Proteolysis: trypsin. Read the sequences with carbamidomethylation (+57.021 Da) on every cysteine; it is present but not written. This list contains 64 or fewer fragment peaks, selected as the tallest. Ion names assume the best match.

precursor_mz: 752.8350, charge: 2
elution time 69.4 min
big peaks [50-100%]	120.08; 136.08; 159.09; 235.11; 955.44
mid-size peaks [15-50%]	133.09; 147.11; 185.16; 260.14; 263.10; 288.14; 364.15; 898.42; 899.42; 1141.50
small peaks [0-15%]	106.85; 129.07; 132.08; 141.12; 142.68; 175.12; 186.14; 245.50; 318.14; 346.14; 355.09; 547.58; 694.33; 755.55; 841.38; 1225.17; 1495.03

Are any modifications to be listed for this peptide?
No, nothing to report.

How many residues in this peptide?
Length: 13 residues.

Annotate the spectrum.
175.12  y1 +R
694.33  y6
841.38  y7 +F
898.42  y8 +G
955.44  y9 +G
263.10  b2 +DF
364.15  b3 +T
346.14  b3-H2O
235.11  a2
260.14  int TW-CO
288.14  int TW
120.08  Imm-F
159.09  Imm-W

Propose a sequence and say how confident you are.
* DFTWGGFNFNSGR - 0.99

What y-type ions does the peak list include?
y1, y6, y7, y8 and y9.

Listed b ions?
b2 and b3.